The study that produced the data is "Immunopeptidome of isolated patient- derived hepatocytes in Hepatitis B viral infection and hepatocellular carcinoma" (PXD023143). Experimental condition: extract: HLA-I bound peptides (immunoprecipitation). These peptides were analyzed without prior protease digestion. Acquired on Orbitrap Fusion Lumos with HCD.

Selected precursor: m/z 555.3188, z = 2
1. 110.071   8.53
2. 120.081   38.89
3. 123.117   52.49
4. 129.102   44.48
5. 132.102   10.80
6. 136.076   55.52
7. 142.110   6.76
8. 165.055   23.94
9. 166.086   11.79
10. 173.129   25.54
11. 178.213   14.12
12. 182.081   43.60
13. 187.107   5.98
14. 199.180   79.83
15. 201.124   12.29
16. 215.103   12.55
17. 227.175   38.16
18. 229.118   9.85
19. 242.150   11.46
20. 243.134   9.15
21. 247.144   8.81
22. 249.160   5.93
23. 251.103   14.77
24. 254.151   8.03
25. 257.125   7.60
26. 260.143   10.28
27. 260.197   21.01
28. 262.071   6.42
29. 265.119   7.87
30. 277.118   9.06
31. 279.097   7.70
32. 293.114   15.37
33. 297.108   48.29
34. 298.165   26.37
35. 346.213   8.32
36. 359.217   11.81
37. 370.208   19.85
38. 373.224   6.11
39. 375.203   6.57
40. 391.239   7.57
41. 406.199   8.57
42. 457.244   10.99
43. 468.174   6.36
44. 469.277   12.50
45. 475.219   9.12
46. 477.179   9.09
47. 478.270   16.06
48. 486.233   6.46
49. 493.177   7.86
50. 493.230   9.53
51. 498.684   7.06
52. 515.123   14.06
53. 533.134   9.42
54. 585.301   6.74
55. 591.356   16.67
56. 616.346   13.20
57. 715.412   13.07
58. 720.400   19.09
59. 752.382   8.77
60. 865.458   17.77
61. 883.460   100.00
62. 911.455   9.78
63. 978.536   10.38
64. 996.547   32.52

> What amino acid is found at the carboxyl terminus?
Leucine or isoleucine (L/I)

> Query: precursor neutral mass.
(m/z − 1.00728) × 2 = 1108.623 Da.

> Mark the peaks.
132.102 [y1], 260.197 [y2], 391.239 [y3], 478.270 [y4], 591.356 [y5], 720.400 [y6], 883.460 [y7], 996.547 [y8], 227.175 [b2], 978.536 [b8], 865.458 [y7-H2O], 199.180 [a2], 406.199 [LYE internal], 493.230 [YELS internal], 136.076 [immonium Y]

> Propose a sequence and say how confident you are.
ILYELSMKL [confident, 99%]

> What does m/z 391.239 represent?
m/z 391.239, ion y3, the last 3 residues (MKL), charge 1+.

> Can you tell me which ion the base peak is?
m/z 883.460 is identified as y7, representing the last 7 residues (YELSMKL), charge 1+.